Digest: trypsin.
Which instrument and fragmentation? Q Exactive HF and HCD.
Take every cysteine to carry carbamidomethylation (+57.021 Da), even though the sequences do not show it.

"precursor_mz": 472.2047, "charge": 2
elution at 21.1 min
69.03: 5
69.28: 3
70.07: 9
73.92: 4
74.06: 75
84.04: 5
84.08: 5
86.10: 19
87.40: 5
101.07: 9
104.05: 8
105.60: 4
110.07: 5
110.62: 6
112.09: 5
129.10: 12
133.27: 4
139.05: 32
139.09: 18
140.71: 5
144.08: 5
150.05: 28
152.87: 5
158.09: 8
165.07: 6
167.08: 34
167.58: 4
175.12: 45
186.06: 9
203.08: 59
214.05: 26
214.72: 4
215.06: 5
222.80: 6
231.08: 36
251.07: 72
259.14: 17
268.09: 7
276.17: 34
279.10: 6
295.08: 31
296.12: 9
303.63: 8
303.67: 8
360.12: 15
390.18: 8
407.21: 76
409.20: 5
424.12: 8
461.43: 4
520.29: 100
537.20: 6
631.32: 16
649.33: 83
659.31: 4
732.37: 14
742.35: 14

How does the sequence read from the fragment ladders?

The neutral mass of the precursor (m/z 472.2047, 2+) is 942.395 Da.

The y ions, taken from the C-terminus, build up from water plus a proton (19.018):
y1 175.12: +156.10 = R
y2 276.17: +101.05 = T
y3 407.21: +131.04 = M
y4 520.29: +113.08 = L/I
y5 649.33: +129.04 = E
MH+ - last y ion: 294.07 = perhaps M(+15.99) + M(+15.99)

b fragments, read from the N-terminus, starting with one proton (1.007):
b2 295.08: +294.07 = perhaps M(+15.99) + M(+15.99)
b3 424.12: +129.04 = E
b4 537.20: +113.08 = L/I
How far from the last b ion to MH+ minus water? 388.19 = a stretch of undetermined residues

Sequence with mass gaps: <294.07>ELMTR. Leu and Ile weigh the same, so both are written L.

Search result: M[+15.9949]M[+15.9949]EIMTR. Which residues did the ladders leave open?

- M[+15.9949]M[+15.9949]: calculated 294.071, observed 294.07
Whole peptide: calculated 942.397 Da, measured 942.395.

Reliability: secure, 99%
Peak labels: 520.29 (y(4)), 649.33 (y(5)), 407.21 (y(3)), 74.06 (immonium T), 175.12 (y(1)), 231.08 (b(2)-CH4SO), 276.17 (y(2)), 295.08 (b(2)), 86.10 (immonium L/I), 259.14 (y(2)-NH3), 631.32 (y(5)-H2O), 360.12 (b(3)-CH4SO), 732.37 (y(6)-CH4SO), 158.09 (y(1)-NH3), 424.12 (b(3)), 104.05 (immonium M), 390.18 (y(3)-NH3), 537.20 (b(4)), 112.09 (immonium R-NH3), 84.04 (immonium E-H2O)